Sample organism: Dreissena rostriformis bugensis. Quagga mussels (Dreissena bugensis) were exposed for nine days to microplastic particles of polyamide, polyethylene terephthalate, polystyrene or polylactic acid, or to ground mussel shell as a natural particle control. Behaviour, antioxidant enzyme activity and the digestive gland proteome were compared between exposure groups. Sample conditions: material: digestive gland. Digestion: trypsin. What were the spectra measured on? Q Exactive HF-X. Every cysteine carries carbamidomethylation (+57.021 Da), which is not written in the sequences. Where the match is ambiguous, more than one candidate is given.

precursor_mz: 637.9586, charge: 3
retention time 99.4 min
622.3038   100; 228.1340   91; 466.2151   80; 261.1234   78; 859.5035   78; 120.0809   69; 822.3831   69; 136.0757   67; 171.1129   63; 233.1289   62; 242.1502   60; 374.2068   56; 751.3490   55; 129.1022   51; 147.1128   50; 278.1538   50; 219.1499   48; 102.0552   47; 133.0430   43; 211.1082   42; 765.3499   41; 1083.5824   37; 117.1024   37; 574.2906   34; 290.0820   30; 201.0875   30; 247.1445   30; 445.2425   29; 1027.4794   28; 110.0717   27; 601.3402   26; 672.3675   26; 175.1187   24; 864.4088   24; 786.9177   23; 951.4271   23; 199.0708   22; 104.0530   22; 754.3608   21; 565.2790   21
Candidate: VQPYLAECEAEGVGMMK
Estimated confidence: 99%
Formula: C81H130N20O27S3 | Theoretical neutral mass: 1910.8576 Da | Mass error: -1.9 ppm | Precursor neutral mass: 1910.854 Da
Fragment assignments: immonium E at 102.0552, immonium M at 104.0530, y1-H2O at 129.1022, immonium C(cam) at 133.0430, immonium Y at 136.0757, y1 at 147.1128, int(AE) at 201.0875, b2-NH3 at 211.1082, b2 at 228.1340, y2-NH3 at 261.1234, y2 at 278.1538, int(EC) at 290.0820, int(PYL) at 374.2068, int(PYLA) at 445.2425, y4 at 466.2151, y5 at 565.2790, int(PYLAE) at 574.2906, b5 at 601.3402, y6 at 622.3038, b6 at 672.3675, y7 at 751.3490, y8 at 822.3831, y9 at 951.4271